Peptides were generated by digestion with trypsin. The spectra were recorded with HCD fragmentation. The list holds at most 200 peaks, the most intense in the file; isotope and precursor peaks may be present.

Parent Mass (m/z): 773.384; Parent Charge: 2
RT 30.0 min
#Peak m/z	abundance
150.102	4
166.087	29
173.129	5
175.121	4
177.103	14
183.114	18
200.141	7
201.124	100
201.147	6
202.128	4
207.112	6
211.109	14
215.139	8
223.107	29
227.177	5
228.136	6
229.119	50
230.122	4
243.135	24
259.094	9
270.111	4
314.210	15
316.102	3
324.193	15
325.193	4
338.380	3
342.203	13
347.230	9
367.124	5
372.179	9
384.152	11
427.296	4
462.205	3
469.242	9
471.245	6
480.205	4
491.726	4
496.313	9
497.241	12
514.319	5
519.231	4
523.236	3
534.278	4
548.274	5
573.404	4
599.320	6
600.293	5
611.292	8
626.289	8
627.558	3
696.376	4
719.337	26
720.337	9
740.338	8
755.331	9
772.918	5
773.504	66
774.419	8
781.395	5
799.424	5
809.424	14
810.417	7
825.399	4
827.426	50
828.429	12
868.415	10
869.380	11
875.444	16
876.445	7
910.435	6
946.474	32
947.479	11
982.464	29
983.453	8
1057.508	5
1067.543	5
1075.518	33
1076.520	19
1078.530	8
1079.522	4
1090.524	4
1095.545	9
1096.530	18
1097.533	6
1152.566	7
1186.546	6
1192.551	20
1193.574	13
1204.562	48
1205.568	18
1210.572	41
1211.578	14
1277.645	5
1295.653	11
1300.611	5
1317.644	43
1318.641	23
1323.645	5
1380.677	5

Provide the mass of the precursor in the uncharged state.
Take the m/z, subtract 1.00728, multiply what remains by 2, and you get 1544.753 Da.

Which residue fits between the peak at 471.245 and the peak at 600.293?
The interval measures 129.048 and matches glutamate (E), residue mass 129.043.

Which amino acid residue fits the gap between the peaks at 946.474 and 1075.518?
The match is glutamate (E): gap 129.044, residue mass 129.043.

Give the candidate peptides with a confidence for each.
1) EVLEEARPGDNIGF (confidence 99%)

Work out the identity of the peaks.
166.087 [y1+ +F], 223.107 [y2+ +G], 719.337 [y7+], 875.444 [y8+ +R], 946.474 [y9+ +A], 1075.518 [y10+ +E], 1204.562 [y11+ +E], 1317.644 [y12+ +L], 229.119 [b2+ +EV], 342.203 [b3+ +L], 471.245 [b4+ +E], 600.293 [b5+ +E], 827.426 [b7+ +AR], 1096.530 [b10+ +PGD], 1210.572 [b11+ +N], 1323.645 [b12+ +I], 1380.677 [b13+ +G], 1057.508 [y10-H2O+], 1186.546 [y11-H2O+], 1300.611 [y12-NH3+], 211.109 [b2-H2O+], 324.193 [b3-H2O+], 809.424 [b7-H2O+], 1192.551 [b11-H2O+], 201.124 [a2+], 314.210 [a3+], 1295.653 [a12+], 200.141 [int(NI-CO)], 215.139 [int(LE-CO)], 228.136 [int(NI)], 243.135 [int(LE)], 259.094 [int(EE)], 270.111 [int(PGD)], 372.179 [int(LEE)], 384.152 [int(PGDN)], 202.128 [a2+ 13C], 230.122 [b2+ 13C], 325.193 [b3-H2O+ 13C], 720.337 [y7+ 13C], 828.429 [b7+ 13C], 876.445 [y8+ 13C], 947.479 [y9+ 13C], 1076.520 [y10+ 13C], 1097.533 [b10+ 13C], 1205.568 [y11+ 13C], 1211.578 [b11+ 13C], 1318.641 [y12+ 13C]

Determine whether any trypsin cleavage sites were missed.
None were missed.